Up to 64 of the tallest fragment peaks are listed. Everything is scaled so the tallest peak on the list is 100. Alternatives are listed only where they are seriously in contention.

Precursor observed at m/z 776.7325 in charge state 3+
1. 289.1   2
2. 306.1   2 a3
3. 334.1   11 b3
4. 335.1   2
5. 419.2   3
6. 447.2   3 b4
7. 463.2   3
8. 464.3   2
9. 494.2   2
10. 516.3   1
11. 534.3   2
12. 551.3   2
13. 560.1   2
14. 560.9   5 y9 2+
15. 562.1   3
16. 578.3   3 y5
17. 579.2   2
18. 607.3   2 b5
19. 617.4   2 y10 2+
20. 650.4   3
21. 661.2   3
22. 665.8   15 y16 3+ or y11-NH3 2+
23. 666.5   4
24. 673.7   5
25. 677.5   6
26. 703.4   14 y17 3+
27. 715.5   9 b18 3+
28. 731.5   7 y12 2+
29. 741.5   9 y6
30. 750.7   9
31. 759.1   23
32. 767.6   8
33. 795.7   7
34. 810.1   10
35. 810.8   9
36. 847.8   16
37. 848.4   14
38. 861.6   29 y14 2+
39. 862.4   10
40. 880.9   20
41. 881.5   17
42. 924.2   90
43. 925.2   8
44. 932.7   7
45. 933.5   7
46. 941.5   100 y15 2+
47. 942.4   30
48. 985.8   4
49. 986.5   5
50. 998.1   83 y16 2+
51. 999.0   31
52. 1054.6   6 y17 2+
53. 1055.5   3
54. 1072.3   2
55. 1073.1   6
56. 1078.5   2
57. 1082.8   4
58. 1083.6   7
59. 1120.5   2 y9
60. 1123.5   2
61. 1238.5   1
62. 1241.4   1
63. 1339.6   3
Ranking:
1) YGIIC[Carbamidomethyl]MEDLIHEIYTVGK[Label:13C(6)15N(2)]R[Label:13C(6)15N(4)] [very high]
Modifications: carbamidomethylation on C5, a heavy SILAC label on K18 and a heavy SILAC label on R19; Calculated monoisotopic mass: 2327.1773 Da; Explained intensity: 43%; Backbone bonds with an ion: 10 of 18; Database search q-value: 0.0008; Protein match: Large ribosomal subunit protein uL30 (RPL7, P18124); Stretches of unproven order: Y1-G2, M6-E7, D8-L9, H11-I13, T15-K18

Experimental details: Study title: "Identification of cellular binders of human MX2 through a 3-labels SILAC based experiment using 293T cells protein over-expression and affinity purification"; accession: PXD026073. The material is from Homo sapiens. Sample details: strain: 293T; material: cell lysate; extract: streptavidin affinity purification. Proteins were proteolysed with trypsin. Spectra were acquired on LTQ Orbitrap Velos. Expect fragment mass errors of up to 0.5 m/z.